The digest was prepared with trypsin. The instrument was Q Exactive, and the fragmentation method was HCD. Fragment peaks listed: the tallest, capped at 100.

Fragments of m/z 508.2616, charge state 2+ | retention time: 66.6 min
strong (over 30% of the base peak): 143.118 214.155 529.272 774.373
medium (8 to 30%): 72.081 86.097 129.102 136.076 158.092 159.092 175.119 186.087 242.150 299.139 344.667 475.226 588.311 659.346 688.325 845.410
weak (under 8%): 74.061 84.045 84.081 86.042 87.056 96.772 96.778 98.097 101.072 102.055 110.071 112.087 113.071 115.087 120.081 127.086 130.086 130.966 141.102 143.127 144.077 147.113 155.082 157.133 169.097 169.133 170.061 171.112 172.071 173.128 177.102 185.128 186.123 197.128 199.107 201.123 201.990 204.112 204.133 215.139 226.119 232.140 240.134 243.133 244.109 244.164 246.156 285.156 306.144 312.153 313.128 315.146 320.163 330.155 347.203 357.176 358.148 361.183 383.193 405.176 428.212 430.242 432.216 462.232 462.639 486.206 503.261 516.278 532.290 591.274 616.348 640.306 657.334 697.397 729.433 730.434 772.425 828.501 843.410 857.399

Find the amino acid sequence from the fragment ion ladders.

With a charge of 2+, the precursor at m/z 508.2616 amounts to 1014.509 Da as a neutral molecule.

From the C-terminus, the y series, with water plus one proton (19.018) as its origin:
y1 175.119: +156.101 = R
y2 232.140: +57.021 = G
y3 361.183: +129.043 = E
y4 475.226: +114.043 = N
y5 588.311: +113.085 = L/I
y6 659.346: +71.035 = A
y7 774.373: +115.027 = D
y8 845.410: +71.037 = A
Intact peptide (MH+) less the final y ion: 170.11 = L/I with the terminal +57.02

b-ion series, N-terminus onward, starting at 1.007 (a proton):
b1 171.112: +170.105 = L/I with the terminal +57.02
b2 242.150: +71.038 = A
b3 357.176: +115.026 = D
b4 428.212: +71.036 = A

So the match is (+57.02)-LADAINEGR, and its mass works out to 1014.509 Da. Caveat: nothing in these steps tells L from I.

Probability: 85%
Marked peaks: y1 at 175.12, y2 at 232.14, y3 at 361.18, y4 at 475.23, y5 at 588.31, y6 at 659.35, y7 at 774.37, y8 at 845.41, b1 at 171.11, b2 at 242.15, b3 at 357.18, b4 at 428.21, y1-NH3 at 158.09, a1 at 143.12, a2 at 214.16, int AI-CO at 157.13, int AI at 185.13, imm(E-H2O) at 84.05, imm(L/I) at 86.10, imm(N) at 87.06, imm(E) at 102.06, imm(R-NH3) at 112.09